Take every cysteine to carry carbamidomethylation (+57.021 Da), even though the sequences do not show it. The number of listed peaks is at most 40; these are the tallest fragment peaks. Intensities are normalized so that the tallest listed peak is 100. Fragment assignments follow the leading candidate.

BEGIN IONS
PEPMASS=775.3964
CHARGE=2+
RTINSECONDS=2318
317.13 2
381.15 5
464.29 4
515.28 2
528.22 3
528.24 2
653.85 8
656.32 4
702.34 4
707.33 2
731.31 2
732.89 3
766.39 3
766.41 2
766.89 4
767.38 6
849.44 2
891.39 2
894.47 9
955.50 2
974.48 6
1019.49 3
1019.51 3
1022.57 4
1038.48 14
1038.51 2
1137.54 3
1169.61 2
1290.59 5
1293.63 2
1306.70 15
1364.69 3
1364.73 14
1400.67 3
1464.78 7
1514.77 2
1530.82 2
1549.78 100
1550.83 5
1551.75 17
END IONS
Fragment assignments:
464.29: y4
894.47: y8
1022.57: y9
1306.70: y11
653.85: y11^2
381.15: b3
528.22: b4
656.32: b5
1290.59: b11
702.34: b12^2
766.39: precursor-H2O^2
766.89: precursor-NH3^2
1549.78: precursor
Leading candidate: NEHFKPAFDFGLK
Conf.: confident
Also possible: none
Modified residues: none | Molecular formula: C74H104N18O19 | Calculated mass: 1548.7725 Da | Error: +3.7 ppm | Backbone bonds with an ion: 7 of 12 | Observed mass: 1548.778 Da

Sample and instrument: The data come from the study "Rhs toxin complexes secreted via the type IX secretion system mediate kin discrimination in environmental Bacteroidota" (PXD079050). This sample is of Chryseobacterium nematophagum origin. Overnight culture supernatants were filtered and proteins precipitated with TCA, then digested with trypsin by FASP. Peptides were run by nanoLC on a C18 Aurora column coupled to a timsTOF HT in DDA-PASEF mode. Conditions of this sample: material: culture supernatant (secreted proteins); genotype: wild type; time: overnight culture; extract: TCA precipitation. The protease used was trypsin. Recorded on timsTOF HT.